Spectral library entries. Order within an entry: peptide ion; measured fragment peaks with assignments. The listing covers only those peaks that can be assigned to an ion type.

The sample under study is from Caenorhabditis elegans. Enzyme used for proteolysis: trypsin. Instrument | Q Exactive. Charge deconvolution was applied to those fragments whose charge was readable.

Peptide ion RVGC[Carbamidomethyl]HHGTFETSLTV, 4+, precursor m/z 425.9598
161.093 (48) int TS-CO, 171.077 (63) int TS-H2O, 189.087 (47) int TS, 197.128 (47) int LT-H2O, 201.123 (141) y(2)-H2O
215.139 (54) int LT, 219.134 (396) y(2), 277.119 (54) int FE, 374.176 (146) b(6)^2+, 394.512 (58) b(10)^3+
402.687 (191) b(7)^2+, 473.227 (45) b(4), 517.743 (210) b(9)-H2O^2+, 582.289 (137) a(5), 610.285 (476) b(5)
747.349 (201) b(6), 887.405 (485) b(8)-H2O, 905.416 (489) b(8), 1024.488 (537) a(9), 1052.482 (457) b(9)
1181.526 (999) b(10), 1264.564 (998) b(11)-H2O, 1282.570 (88) b(11), 1351.597 (662) b(12)-H2O, 1369.601 (172) b(12)
How sure: firm

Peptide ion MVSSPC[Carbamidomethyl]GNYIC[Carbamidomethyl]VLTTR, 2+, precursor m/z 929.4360
203.120 (225) a(2), 231.115 (152) b(2), 258.091 (120) int PC[Carbamidomethyl], 377.213 (78) y(3), 490.297 (139) y(4)
749.394 (159) y(6), 862.478 (64) y(7), 1196.606 (154) y(10), 1356.642 (105) y(11), 1453.691 (999) y(12)
How sure: firm

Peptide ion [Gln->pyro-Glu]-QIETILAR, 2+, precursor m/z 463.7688
175.119 (296) y(1), 197.128 (806) a(2), 246.156 (593) y(2), 359.240 (999) y(3), 437.202 (298) b(4)-H2O
455.216 (106) b(4), 472.324 (216) y(4), 573.373 (294) y(5), 702.409 (147) y(6)
How sure: firm